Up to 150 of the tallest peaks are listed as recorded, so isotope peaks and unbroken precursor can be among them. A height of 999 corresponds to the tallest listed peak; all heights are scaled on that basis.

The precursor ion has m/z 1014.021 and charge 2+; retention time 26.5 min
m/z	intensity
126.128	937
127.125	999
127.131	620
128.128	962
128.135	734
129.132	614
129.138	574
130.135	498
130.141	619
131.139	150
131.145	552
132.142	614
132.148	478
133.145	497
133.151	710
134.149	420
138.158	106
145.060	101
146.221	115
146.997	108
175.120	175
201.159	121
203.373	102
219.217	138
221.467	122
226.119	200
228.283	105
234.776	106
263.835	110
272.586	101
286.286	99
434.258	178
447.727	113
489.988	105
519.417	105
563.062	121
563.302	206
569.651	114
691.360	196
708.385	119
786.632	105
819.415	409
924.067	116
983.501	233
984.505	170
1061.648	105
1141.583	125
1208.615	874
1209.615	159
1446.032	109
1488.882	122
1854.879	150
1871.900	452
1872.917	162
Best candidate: (tmtpro)-EEQQPQPQQQQAQR 99%
Mods: a TMTpro tag on the N-terminus
Formula: C77[13C]7H136N26[15N]2O30
Theoretical neutral mass: 2026.0153 Da
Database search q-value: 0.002
From protein: RAD21 homolog (S. pombe) (Rad21, A0A8I6ANZ0)
Location: 428-441
Observed mass: 2026.027 Da
Order taken from the database: P5-Q6, Q8-Q13
Annotated peaks:
mz,ion
175.120,y(1)
983.501,y(8)
1208.615,y(10)
434.258,b(1)
563.302,b(2)
691.360,b(3)
819.415,b(4)
1141.583,b(7)
226.119,internal QP
126.128,reporter ion
127.125,reporter ion
127.131,reporter ion
128.128,reporter ion
128.135,reporter ion
129.132,reporter ion
129.138,reporter ion
130.135,reporter ion
130.141,reporter ion
131.139,reporter ion
131.145,reporter ion
132.142,reporter ion
132.148,reporter ion
133.145,reporter ion
133.151,reporter ion
134.149,reporter ion
984.505,y(8) 13C
1209.615,y(10) 13C

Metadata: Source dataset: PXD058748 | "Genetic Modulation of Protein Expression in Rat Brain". Sample from Rattus norvegicus. Sample conditions: material: whole brain. Digest: trypsin. Instrument: Orbitrap Fusion, HCD.